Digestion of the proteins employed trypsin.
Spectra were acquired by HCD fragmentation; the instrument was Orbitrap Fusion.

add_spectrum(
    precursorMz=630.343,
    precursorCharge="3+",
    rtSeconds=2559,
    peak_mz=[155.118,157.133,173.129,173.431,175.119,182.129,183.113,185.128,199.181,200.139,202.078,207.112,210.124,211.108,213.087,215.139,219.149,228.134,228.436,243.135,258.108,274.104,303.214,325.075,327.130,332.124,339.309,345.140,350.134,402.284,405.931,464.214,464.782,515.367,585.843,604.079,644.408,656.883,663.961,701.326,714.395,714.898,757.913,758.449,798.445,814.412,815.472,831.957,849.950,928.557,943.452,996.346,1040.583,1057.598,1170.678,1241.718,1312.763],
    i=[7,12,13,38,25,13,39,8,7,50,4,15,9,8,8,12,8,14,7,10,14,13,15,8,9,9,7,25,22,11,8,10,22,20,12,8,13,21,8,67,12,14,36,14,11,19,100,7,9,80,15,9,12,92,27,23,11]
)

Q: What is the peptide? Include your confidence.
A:
#1 QVFSDAAIELGNELVKR: 99%

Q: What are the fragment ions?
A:
mz,ion
157.133,internal AI-CO
175.119,y1
185.128,internal AI
200.139,a2
210.124,b2-H2O
211.108,b2-NH3
215.139,internal IE-CO
228.134,b2
243.135,internal IE
258.108,internal DAA
274.104,internal SDA
303.214,y2
332.124,internal FSD-H2O
345.140,internal SDAA
350.134,internal FSD
402.284,y3
464.782,y8++
515.367,y4
585.843,y10++
644.408,y5
656.883,y12++
701.326,b7-H2O
714.395,y13++
714.898,y13++ isotope
757.913,y14++
758.449,y6
798.445,y7-NH3
814.412,b8-H2O
815.472,y7
928.557,y8
943.452,b9-H2O
1040.583,y9-NH3
1057.598,y9
1170.678,y10
1241.718,y11
1312.763,y12

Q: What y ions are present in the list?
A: y1, y2, y3, y4, y5, y6, y7, y8, y9, y10, y11, y12, y13 and y14.

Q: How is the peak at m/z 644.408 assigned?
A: For m/z 644.408, the assignment is y5: the last 5 residues (ELVKR), charge 1+.